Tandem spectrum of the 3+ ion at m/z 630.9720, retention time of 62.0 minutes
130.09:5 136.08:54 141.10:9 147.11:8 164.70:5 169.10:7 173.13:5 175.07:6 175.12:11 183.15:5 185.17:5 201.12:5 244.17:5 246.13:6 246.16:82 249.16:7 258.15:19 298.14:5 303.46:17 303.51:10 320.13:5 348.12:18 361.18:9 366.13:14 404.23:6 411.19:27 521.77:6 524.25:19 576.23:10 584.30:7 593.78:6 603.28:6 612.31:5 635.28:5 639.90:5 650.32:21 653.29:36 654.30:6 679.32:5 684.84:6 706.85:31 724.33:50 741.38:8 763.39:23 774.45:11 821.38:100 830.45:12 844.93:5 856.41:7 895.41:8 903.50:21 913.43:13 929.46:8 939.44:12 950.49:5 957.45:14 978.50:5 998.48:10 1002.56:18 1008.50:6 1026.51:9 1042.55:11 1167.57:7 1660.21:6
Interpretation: DSYLILETLPAEYDAR and a sodium ion in place of a proton (+21.982 Da), position not fixed by the fragments (strong, 90%)
Protein match: 26S proteasome regulatory complex subunit p50 (Rpt5, Q9V3V6)
Protein positions: 145-160
Annotation:
136.08: imm Y
141.10: internal PA-CO
169.10: internal PA
175.07: a2
175.12: y1
246.16: y2
298.14: internal PAE
348.12: b3-H2O
361.18: y3
366.13: b3
411.19: y7 2+
524.25: y4
576.23: internal PAEYD
635.28: y5-H2O
650.32: y11 2+
653.29: y5
706.85: y12 2+
724.33: y6
763.39: y13 2+
821.38: y7
844.93: y14 2+
856.41: b7
929.46: a8
939.44: b8-H2O
957.45: b8

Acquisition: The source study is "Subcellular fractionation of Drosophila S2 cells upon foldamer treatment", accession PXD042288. The sample derives from Drosophila melanogaster. Experimental condition: material: cultured cells; medium: Schneider's Drosophila medium; time: 48 h. Proteins were proteolysed with trypsin. Acquisition: HCD on Q Exactive HF.